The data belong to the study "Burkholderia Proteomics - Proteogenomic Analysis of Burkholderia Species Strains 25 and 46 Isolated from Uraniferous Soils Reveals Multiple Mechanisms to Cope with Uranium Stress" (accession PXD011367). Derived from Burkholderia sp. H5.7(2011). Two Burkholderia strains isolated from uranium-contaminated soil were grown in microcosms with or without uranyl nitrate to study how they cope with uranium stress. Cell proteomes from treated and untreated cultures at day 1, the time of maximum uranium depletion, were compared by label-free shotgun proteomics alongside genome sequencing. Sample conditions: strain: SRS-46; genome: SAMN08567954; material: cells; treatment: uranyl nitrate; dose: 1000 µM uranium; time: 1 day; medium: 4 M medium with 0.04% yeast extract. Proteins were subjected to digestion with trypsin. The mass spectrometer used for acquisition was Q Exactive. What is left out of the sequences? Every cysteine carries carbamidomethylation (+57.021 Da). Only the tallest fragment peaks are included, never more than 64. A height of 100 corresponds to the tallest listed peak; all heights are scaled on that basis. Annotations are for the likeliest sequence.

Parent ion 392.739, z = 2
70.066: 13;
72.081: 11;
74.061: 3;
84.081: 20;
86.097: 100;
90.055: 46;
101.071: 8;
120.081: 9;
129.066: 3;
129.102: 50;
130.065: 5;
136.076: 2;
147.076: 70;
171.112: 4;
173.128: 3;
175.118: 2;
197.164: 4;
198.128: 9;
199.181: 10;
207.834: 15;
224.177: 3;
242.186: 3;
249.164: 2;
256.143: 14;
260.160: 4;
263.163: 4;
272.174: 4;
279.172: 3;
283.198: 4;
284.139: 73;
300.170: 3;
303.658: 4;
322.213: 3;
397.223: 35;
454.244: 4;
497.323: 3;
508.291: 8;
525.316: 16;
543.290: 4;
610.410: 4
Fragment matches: 86.097 imm L/I, 284.139 int PW, 147.076 y2, 90.055 y1, 397.223 int LPW, 84.081 imm K-17, 525.316 b4, 256.143 int PW-28, 70.066 imm P, 508.291 b4-17, 171.112 int IG, 543.290 y5, 454.244 int PWIG, 260.160 y3, 272.174 int WI-28, 263.163 b4^2, 242.186 b2, 129.066 y2-18, 224.177 b2-18, 497.323 a4, 322.213 b3-17, 300.170 int WI
Possible identities:
1. KLPWIGA - 0.99
Modified residues: none | Monoisotopic mass: 783.4643 Da | Backbone bonds with an ion: 4 of 6 | Precursor neutral mass: 783.463 Da | Stretches of unproven order: K1-L2, P3-W4